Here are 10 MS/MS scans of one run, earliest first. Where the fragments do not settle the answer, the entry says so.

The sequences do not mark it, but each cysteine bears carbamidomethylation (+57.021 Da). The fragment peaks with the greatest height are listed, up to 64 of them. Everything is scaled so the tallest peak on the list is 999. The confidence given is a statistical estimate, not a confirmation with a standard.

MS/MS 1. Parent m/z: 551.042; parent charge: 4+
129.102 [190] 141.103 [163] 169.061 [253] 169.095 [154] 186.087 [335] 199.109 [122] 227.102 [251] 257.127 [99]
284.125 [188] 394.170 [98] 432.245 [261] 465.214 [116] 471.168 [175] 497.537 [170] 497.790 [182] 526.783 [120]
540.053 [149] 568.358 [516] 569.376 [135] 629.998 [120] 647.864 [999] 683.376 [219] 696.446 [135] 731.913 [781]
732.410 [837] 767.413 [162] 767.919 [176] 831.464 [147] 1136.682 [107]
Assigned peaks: {"568.358": "y5", "696.446": "y6", "647.864": "y11^2+", "432.245": "y11^3+", "683.376": "y12^2+", "731.913": "y13^2+", "767.413": "y14^2+", "831.464": "y16^2+", "629.998": "y18^3+", "186.087": "b2", "257.127": "b3", "169.061": "b2-NH3", "394.170": "b5-NH3", "199.109": "int. PE-CO", "227.102": "int. PE", "284.125": "int. GPE", "732.410": "y13^2+ isotope", "767.919": "y14^2+ isotope"}
ID: GQAGPEGAAPAPEEDKKPKPAR (probable)
Modified residues: none | Molecular formula: C94H153N29O32 | Share of listed intensity explained: 77% | Cleavages seen: 10 of 21 | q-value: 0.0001 | Organism: Mus musculus | Stretches of unproven order: G1-Q2, P5-E6, G7-A8, P12-K16, P18-R22

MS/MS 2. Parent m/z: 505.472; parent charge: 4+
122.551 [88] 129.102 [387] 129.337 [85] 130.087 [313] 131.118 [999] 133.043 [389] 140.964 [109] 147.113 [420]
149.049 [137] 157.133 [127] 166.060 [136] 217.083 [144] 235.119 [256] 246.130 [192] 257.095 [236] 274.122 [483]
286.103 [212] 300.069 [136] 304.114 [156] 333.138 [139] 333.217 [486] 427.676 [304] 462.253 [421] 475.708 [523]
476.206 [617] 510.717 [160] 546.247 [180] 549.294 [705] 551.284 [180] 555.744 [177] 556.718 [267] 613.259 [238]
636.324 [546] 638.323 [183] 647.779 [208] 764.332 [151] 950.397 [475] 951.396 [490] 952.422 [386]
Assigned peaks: {"147.113": "y1", "333.217": "y3", "462.253": "y4", "549.294": "y5", "636.324": "y6", "274.122": "b2", "129.102": "y1-H2O", "130.087": "y1-NH3", "510.717": "b8-NH3^2+", "246.130": "a2", "286.103": "int. SSE-H2O", "304.114": "int. SSE", "764.332": "int. PHERED", "133.043": "Imm-C(cam)"}
ID: LCPHEREDADCSSESVK (probable)
Modified residues: only the fixed ones | Molecular formula: C79H127N25O33S2 | Share of listed intensity explained: 42% | Cleavages seen: 6 of 16 | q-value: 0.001 | Organism: Mus musculus | Stretches of unproven order: L1-C2, P3-C11, S15-V16

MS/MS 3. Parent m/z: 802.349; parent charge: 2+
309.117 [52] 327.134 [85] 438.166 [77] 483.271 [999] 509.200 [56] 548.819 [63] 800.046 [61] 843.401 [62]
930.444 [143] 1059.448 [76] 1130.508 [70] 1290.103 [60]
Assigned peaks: {"483.271": "y5", "843.401": "y9", "930.444": "y10", "1130.508": "y12", "327.134": "b4-H2O"}
ID: EAGSEAESSSADPGPGR (probable)
Modified residues: none | Molecular formula: C62H98N20O30 | Share of listed intensity explained: 75% | Cleavages seen: 4 of 16 | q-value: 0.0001 | Organism: Mus musculus | Stretches of unproven order: E1-E5, A6-E7, S9-D12, P13-R17

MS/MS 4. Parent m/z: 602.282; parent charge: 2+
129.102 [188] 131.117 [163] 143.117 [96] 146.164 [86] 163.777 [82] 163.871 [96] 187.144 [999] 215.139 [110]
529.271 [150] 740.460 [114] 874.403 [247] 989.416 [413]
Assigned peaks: {"529.271": "y4", "874.403": "y7", "989.416": "y8", "215.139": "b2", "187.144": "a2"}
ID: TLDSEEEQPR (probable)
Modified residues: none | Molecular formula: C48H78N14O22 | Share of listed intensity explained: 70% | Cleavages seen: 3 of 9 | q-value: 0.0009 | Organism: Mus musculus | Stretches of unproven order: T1-L2, S4-E6, E7-R10

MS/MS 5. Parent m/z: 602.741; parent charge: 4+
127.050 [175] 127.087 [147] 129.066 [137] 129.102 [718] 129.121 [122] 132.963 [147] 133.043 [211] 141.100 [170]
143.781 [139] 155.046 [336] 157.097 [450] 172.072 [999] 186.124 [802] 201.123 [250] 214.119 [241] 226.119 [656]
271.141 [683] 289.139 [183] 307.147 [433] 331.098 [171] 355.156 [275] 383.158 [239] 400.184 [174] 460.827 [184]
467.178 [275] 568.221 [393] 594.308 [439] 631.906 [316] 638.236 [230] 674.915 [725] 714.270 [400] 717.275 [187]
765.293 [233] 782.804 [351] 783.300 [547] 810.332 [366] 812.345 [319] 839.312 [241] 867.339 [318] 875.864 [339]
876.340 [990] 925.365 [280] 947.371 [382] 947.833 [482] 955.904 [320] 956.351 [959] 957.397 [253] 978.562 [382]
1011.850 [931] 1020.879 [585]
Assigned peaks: {"307.147": "y2", "467.178": "y3", "568.221": "y4", "810.332": "y6", "925.365": "y7", "157.097": "b2", "271.141": "b3", "129.102": "a2", "133.043": "Imm-C(cam)"}
ID: VGNVECGEGHFCHDNQTCCK (probable)
Modified residues: only the fixed ones | Molecular formula: C94H142N32O35S4 | Share of listed intensity explained: 20% | Cleavages seen: 7 of 19 | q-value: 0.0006 | Organism: Mus musculus | Stretches of unproven order: V1-G2, V4-H13, N15-Q16, C19-K20

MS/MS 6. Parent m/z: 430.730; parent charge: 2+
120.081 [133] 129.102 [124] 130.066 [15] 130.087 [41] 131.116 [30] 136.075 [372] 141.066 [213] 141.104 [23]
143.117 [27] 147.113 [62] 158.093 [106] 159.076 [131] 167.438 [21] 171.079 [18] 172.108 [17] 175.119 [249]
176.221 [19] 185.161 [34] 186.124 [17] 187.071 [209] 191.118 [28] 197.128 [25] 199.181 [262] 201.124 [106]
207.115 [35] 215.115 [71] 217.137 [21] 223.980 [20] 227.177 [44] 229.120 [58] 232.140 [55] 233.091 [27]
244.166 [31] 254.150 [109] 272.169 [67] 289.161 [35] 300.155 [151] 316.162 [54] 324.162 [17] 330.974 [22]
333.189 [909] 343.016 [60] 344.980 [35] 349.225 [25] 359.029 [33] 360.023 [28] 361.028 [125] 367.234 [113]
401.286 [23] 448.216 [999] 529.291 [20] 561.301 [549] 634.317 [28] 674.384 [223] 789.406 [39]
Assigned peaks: {"175.119": "y1", "232.140": "y2", "333.189": "y3", "448.216": "y4", "561.301": "y5", "674.384": "y6", "789.406": "y7", "187.071": "b2", "300.155": "b3", "158.093": "y1-NH3", "215.115": "y2-NH3", "316.162": "y3-NH3", "159.076": "a2", "199.181": "int. LI-CO", "201.124": "int. DL-CO", "227.177": "int. LI", "229.120": "int. DL"}
ID: ADLIDTGR (secure)
Modified residues: none | Molecular formula: C35H61N11O14 | Share of listed intensity explained: 67% | Cleavages seen: 7 of 7 | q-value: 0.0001 | Organism: Mus musculus | Stretches of unproven order: none

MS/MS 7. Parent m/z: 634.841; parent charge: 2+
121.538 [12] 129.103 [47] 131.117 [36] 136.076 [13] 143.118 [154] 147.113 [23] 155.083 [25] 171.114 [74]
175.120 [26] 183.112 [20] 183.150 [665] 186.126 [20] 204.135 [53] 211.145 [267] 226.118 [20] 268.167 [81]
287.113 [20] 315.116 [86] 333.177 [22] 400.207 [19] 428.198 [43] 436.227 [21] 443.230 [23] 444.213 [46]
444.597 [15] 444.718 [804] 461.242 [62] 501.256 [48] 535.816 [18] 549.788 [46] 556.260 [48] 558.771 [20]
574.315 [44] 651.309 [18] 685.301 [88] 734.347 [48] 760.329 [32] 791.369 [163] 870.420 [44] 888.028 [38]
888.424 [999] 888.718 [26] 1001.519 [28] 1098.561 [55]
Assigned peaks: {"147.113": "y1", "204.135": "y2", "333.177": "y3", "461.242": "y4", "574.315": "y5", "734.347": "y6", "791.369": "y7", "888.424": "y8", "444.718": "y8^2+", "1001.519": "y9", "501.256": "y9^2+", "1098.561": "y10", "549.788": "y10^2+", "171.114": "b2", "268.167": "b3", "129.103": "y1-H2O", "186.126": "y2-H2O", "443.230": "y4-H2O", "444.213": "y4-NH3", "870.420": "y8-H2O", "143.118": "a2", "155.083": "int. PG", "183.150": "int. PL-CO", "211.145": "int. PL", "315.116": "int. PGC", "428.198": "int. LPGC", "556.260": "int. PGCIQ", "685.301": "int. PGCIQE"}
ID: AVPLPGCIQEGK (secure)
Modified residues: only the fixed ones | Molecular formula: C55H93N15O17S | Share of listed intensity explained: 92% | Cleavages seen: 10 of 11 | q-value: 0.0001 | Organism: Mus musculus | Stretches of unproven order: A1-V2

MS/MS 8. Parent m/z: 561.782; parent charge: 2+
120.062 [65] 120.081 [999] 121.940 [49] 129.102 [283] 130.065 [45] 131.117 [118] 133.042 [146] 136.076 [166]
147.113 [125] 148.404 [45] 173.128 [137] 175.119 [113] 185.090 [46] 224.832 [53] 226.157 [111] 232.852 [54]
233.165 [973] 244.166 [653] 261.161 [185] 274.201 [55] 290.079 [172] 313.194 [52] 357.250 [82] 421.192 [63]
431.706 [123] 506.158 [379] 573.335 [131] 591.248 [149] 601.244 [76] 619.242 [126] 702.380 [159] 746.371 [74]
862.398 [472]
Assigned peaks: {"147.113": "y1", "244.166": "y2", "357.250": "y3", "862.398": "y7", "431.706": "y7^2+", "261.161": "b2", "421.192": "b3", "129.102": "y1-H2O", "226.157": "y2-H2O", "233.165": "a2", "290.079": "int. CE", "506.158": "int. CETD", "120.081": "Imm-F", "133.042": "Imm-C(cam)"}
ID: FLCETDIPK (secure)
Modified residues: only the fixed ones | Molecular formula: C50H79N11O16S | Share of listed intensity explained: 74% | Cleavages seen: 5 of 8 | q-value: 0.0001 | Organism: Mus musculus | Stretches of unproven order: F1-L2, E4-D6

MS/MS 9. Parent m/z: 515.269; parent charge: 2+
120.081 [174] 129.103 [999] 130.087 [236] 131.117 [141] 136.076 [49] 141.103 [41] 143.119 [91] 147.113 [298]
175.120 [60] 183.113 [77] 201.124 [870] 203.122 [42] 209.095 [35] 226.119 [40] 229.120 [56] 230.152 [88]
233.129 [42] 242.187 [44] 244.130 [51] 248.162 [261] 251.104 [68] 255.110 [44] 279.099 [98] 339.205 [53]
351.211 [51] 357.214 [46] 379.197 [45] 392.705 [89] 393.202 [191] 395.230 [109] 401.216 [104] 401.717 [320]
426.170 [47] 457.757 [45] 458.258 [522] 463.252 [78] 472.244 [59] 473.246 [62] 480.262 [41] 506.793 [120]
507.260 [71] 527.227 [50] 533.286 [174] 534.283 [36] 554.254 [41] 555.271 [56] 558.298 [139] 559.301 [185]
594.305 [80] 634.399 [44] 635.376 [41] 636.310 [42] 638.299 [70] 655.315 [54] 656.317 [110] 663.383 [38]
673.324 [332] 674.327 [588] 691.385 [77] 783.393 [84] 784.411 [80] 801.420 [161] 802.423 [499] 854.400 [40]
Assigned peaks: {"147.113": "y1", "248.162": "y2", "395.230": "y3", "558.298": "y4", "673.324": "y5", "801.420": "y6", "401.216": "y6^2+", "457.757": "y7^2+", "229.120": "b2", "357.214": "b3", "472.244": "b4", "129.103": "y1-H2O", "130.087": "y1-NH3", "230.152": "y2-H2O", "655.315": "y5-H2O", "392.705": "y6-NH3^2+", "339.205": "b3-H2O", "201.124": "a2", "426.170": "int. DYF", "120.081": "Imm-F", "136.076": "Imm-Y"}
ID: DLKDYFTK (secure)
Modified residues: none | Molecular formula: C48H72N10O15 | Share of listed intensity explained: 48% | Cleavages seen: 7 of 7 | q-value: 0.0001 | Organism: Mus musculus | Stretches of unproven order: none

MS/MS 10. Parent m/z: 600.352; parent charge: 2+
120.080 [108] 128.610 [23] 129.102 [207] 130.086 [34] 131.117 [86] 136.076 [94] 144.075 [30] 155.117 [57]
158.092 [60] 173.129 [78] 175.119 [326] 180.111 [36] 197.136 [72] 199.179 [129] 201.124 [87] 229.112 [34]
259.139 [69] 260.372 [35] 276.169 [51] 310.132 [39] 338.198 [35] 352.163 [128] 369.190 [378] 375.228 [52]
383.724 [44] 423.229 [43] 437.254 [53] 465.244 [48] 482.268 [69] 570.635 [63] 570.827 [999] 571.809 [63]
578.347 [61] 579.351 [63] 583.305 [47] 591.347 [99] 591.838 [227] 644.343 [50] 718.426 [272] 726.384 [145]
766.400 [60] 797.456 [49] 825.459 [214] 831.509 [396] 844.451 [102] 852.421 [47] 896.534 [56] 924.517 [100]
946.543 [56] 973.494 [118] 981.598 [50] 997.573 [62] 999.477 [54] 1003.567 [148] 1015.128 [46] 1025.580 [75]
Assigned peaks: {"175.119": "y1", "375.228": "y3", "825.459": "b7", "1025.580": "b9", "158.092": "y1-NH3", "591.347": "p-H2O^2+", "591.838": "p-NH3^2+", "120.080": "Imm-F"}
ID: KVFLHEATVR (uncertain); else KFVLHEATVR (outside chance)

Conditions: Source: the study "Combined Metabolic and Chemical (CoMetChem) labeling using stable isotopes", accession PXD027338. Taxonomy: Mus musculus. The sample: strain: RAW 264.7; material: histones from macrophage cell nuclei; extract: acid extraction, chemical acetylation with 13C4,D6-acetic anhydride, tryptic digest; method: nano-LC-MS/MS, Orbitrap, DDA with inclusion list. Proteolytic enzyme: trypsin. Precursor fragmentation: HCD.